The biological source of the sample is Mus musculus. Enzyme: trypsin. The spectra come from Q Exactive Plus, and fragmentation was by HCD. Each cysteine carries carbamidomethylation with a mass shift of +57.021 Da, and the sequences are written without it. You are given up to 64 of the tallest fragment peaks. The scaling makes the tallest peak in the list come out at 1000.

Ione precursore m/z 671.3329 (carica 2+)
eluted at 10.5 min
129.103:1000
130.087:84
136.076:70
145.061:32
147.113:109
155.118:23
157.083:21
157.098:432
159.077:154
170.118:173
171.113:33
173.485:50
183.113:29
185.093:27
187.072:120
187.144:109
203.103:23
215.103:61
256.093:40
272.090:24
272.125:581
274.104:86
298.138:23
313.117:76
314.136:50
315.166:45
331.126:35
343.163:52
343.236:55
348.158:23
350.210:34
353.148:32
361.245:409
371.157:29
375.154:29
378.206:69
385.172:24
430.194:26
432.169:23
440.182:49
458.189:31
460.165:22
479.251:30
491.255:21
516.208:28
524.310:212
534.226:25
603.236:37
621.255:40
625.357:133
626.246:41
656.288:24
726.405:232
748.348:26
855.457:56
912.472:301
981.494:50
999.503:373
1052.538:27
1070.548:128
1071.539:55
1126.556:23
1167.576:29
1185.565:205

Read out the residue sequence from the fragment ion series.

From precursor m/z 671.3329 and charge 2+, the neutral mass comes to 1340.651 Da.

In the y series, reading runs from the C-terminus and begins at water plus a proton (19.018):
y1 147.113: +128.095 = K
y(n) 361.245: +214.132 = maybe L/I + T; order not shown
y(n) 524.310: +163.065 = Y
y(n) 625.357: +101.047 = T
y(n) 726.405: +101.048 = T
y(n) 912.472: +186.067 = maybe W, or A + D, or E + G; order not shown
y(n) 999.503: +87.031 = S
y(n) 1070.548: +71.045 = A
y(n) 1185.565: +115.017 = D
MH+ exceeds the last y ion by 156.09, corresponding to maybe R, or G + V; order not shown

b ions read from the N-terminal end; the starting point is a proton (1.007):
b(n) 157.098: +156.091 = maybe R, or G + V; order not shown
b(n) 272.125: +115.027 = D
b(n) 343.163: +71.038 = A
b(n) 430.194: +87.031 = S

These singly charged ions give only part of the sequence: (156.091 Da)DAS(186.067 Da)TTY(214.132 Da)K.

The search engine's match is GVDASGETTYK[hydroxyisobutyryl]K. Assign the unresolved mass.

GV weighs 156.090, for the gap of 156.091.
GE weighs 186.064, for the gap of 186.067.
K[hydroxyisobutyryl] weighs 214.132, for the gap of 214.132.
Whole peptide: calculated 1340.646 Da, measured 1340.651.

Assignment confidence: very likely
Fragment matches: a2 at 129.103 | b3 at 272.125 | b2 at 157.098 | y2 at 361.245 | y8 at 999.503 | y7 at 912.472 | y5 at 726.405 | y3 at 524.310 | y10 at 1185.565 | internal-AS at 159.077 | y4 at 625.357 | y9 at 1070.548 | internal-DA at 187.072 | y1 at 147.113 | internal-DAS at 274.104 | y1-NH3 at 130.087 | imm. Y at 136.076 | internal-YK[hydroxyisobutyryl] at 378.206 | internal-VD at 215.103 | y2-H2O at 343.236 | b4 at 343.163 | y8-H2O at 981.494 | a4 at 315.166 | internal-DAS-H2O at 256.093 | internal-DASG at 331.126 | internal-YK[hydroxyisobutyryl]-CO at 350.210 | internal-SG at 145.061 | internal-TYK[hydroxyisobutyryl] at 479.251 | internal-SGET at 375.154 | internal-TT-H2O at 185.093 | y9-H2O at 1052.538 | b5 at 430.194 | internal-TT at 203.103 | y8-H2O++ at 491.255